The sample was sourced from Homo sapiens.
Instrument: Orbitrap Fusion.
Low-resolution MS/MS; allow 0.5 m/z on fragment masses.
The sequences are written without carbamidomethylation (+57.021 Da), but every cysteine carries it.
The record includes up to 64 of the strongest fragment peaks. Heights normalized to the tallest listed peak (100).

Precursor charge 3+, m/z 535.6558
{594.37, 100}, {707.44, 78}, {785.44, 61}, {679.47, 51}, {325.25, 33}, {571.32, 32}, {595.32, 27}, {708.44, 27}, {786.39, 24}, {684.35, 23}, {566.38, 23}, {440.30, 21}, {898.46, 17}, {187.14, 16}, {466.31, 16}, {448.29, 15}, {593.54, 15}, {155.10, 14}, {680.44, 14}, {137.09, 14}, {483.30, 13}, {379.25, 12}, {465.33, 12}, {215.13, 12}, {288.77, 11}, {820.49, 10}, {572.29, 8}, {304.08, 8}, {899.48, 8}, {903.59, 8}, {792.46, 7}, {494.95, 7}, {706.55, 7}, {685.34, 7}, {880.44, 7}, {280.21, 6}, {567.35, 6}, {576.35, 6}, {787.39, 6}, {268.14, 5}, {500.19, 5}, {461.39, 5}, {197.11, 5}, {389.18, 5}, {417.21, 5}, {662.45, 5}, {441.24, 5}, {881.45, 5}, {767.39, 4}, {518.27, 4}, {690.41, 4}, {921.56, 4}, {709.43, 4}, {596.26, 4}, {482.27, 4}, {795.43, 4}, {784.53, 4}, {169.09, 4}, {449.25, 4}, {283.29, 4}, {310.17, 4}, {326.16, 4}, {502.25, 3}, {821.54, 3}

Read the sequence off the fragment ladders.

With a charge of 3+, the precursor at m/z 535.6558 amounts to 1603.946 Da as a neutral molecule.

y series | from C-terminus | start H2O + H+ (19.018):
y(n) 155.10: +136.08 = residues not identified by this step
y(n) 268.14: +113.04 = L/I
y(n) 325.25: +57.11 = G
y(n) 440.30: +115.05 = D
y(n) 571.32: +131.02 = M
y(n) 684.35: +113.03 = L/I
y(n) 785.44: +101.09 = T
y(n) 898.46: +113.02 = L/I
From the end of the y ladder to the whole peptide (MH+): 706.49 = residues not identified by this step

From a start of one proton (1.007), the b ions read from the N-terminal end:
b(n) 280.21: +279.20 = residues not identified by this step
b(n) 379.25: +99.04 = V
b(n) 466.31: +87.06 = S
b(n) 594.37: +128.06 = K/Q
b(n) 707.44: +113.07 = L/I
b(n) 820.49: +113.05 = L/I
b(n) 921.56: +101.07 = T

That gives [279.20 Da]VS(K/Q)LLTLMDGL[136.08 Da]; these steps do not settle the rest. Read L as L or I.

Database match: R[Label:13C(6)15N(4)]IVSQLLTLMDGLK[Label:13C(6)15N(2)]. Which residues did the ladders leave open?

R[Label:13C(6)15N(4)]I weighs 279.193, for the gap of 279.20.
K[Label:13C(6)15N(2)] weighs 136.109, for the gap of 136.08.
The peptide's calculated mass is 1603.945 Da.

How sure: high, 99%
Ions assigned: [(137.09, "y1-H2O"), (155.10, "y1"), (268.14, "y2"), (280.21, "b2"), (325.25, "y3"), (379.25, "b3"), (440.30, "y4"), (441.24, "y4 13C"), (448.29, "b4-H2O"), (461.39, "b8++"), (466.31, "b4"), (566.38, "a5"), (571.32, "y5"), (572.29, "y5 13C"), (576.35, "b5-H2O"), (594.37, "b5"), (595.32, "b5 13C"), (679.47, "a6"), (684.35, "y6"), (685.34, "y6 13C"), (690.41, "b6-NH3"), (707.44, "b6"), (708.44, "b6 13C"), (767.39, "y7-H2O"), (785.44, "y7"), (786.39, "y7 13C"), (820.49, "b7"), (821.54, "b7 13C"), (898.46, "y8"), (899.48, "y8 13C"), (903.59, "b8-H2O"), (921.56, "b8")]